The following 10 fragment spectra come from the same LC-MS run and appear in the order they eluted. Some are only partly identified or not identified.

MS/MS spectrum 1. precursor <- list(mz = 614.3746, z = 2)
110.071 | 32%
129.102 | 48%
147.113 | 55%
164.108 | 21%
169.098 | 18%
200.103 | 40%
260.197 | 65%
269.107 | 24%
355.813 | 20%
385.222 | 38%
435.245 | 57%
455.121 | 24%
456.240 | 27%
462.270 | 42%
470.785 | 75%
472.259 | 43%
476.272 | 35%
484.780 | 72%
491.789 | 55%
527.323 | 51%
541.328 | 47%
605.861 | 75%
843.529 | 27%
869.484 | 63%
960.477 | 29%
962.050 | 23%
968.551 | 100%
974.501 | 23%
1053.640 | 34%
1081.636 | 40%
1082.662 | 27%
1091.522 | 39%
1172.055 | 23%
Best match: RIDKINEVLK, 70%
Fragment annotation: 129.102 (y1-H2O), 147.113 (y1), 260.197 (y2), 385.222 (b3), 435.245 (b7++), 484.780 (b8++), 527.323 (y9-H2O++), 605.861 (p-NH3++), 843.529 (y7), 869.484 (b7), 968.551 (b8), 1053.640 (a9), 1081.636 (b9)

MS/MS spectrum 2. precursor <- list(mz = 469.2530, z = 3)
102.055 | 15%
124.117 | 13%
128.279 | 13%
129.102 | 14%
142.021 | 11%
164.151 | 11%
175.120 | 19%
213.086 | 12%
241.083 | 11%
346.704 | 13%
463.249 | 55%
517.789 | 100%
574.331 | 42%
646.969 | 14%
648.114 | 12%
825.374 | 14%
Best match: EELGREEFLKR, 90%
Fragment annotation: 102.055 (a1), 175.120 (y1), 241.083 (b2-H2O), 346.704 (y5++), 463.249 (p-H2O+++), 517.789 (y8++), 574.331 (y9++), 825.374 (b7-H2O)

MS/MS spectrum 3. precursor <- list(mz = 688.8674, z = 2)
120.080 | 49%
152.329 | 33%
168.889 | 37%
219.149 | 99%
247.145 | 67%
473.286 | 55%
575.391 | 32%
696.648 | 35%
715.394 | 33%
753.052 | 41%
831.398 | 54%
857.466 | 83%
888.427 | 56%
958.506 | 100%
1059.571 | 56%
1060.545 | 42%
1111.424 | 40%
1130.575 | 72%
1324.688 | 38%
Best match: unknown

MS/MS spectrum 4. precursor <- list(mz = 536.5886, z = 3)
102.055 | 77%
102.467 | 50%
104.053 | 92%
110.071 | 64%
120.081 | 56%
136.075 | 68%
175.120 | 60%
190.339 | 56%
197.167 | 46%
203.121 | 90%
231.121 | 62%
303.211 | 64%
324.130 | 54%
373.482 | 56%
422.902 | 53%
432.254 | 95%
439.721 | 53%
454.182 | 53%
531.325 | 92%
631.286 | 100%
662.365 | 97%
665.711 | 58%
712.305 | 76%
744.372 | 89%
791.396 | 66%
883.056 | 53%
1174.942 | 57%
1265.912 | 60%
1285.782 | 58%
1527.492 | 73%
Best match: DAHTASFSEMVEKR, 99%
Fragment annotation: 102.055 (Imm-E), 104.053 (Imm-M), 110.071 (Imm-H), 120.081 (Imm-F), 175.120 (y1), 303.211 (y2), 324.130 (b3), 432.254 (y3), 439.721 (y7++), 531.325 (y4), 662.365 (y5), 712.305 (b7-H2O), 791.396 (y6)

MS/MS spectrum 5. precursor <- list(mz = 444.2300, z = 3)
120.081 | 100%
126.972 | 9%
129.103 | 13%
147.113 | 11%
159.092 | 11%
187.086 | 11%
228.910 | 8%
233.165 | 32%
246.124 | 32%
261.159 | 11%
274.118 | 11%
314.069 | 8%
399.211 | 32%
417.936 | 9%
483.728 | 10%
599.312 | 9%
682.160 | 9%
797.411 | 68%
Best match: FLSWPTHESVK, 80%
Fragment annotation: 120.081 (Imm-F), 129.103 (y1-H2O), 147.113 (y1), 159.092 (Imm-W), 233.165 (a2), 246.124 (int(SW-CO)), 261.159 (b2), 274.118 (int(SW)), 399.211 (y7++), 599.312 (y5), 797.411 (y7)

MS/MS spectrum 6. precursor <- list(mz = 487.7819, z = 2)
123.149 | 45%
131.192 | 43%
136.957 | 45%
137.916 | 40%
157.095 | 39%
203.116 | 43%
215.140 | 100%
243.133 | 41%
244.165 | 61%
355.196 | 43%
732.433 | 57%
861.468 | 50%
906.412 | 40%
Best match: IEFIVEPK, 80%
Fragment annotation: 215.140 (a2), 243.133 (b2), 244.165 (y2), 355.196 (y3-H2O), 732.433 (y6), 861.468 (y7)

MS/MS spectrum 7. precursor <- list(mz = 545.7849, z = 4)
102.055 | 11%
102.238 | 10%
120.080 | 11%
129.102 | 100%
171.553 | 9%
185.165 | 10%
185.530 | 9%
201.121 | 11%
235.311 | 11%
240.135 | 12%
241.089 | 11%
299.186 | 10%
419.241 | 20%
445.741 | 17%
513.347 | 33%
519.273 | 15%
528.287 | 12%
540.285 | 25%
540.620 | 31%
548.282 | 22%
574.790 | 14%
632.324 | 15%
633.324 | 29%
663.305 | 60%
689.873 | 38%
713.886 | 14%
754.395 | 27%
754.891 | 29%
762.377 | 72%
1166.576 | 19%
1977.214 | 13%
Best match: unknown

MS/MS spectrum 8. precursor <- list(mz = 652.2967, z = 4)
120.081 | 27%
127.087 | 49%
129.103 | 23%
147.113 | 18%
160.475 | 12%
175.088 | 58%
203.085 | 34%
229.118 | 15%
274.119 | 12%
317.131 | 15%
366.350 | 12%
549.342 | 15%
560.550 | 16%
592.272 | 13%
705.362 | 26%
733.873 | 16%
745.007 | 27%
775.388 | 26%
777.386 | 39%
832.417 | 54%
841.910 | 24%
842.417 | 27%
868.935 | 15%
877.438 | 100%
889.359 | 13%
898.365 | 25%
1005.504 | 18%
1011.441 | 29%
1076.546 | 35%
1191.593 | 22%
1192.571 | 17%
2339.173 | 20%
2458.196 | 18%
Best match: none found

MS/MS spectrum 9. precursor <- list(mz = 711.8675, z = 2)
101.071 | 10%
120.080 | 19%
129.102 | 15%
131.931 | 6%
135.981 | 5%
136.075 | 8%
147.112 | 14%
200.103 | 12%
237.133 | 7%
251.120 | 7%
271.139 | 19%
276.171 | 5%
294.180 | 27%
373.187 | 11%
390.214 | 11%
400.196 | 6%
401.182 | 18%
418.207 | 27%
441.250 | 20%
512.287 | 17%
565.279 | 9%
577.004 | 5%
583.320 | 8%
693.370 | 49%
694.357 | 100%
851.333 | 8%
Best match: not identified

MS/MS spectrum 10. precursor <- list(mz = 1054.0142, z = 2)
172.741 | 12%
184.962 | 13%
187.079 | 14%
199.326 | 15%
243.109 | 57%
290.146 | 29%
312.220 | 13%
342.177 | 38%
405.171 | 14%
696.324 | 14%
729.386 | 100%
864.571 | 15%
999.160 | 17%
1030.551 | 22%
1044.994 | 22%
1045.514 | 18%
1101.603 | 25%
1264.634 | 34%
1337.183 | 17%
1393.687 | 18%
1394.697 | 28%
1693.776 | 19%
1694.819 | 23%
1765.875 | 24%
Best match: unknown

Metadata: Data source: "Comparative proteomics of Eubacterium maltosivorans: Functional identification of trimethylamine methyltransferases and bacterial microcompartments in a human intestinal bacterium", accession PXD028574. The sample was obtained from Eubacterium maltosivorans. Sample conditions: material: cells; medium: basal medium with 2.5 g/L peptone and 2.5 g/L yeast extract; time: late exponential phase. Digestion enzyme: trypsin. Tandem mass spectra were obtained on Orbitrap Exploris 480 by means of HCD fragmentation.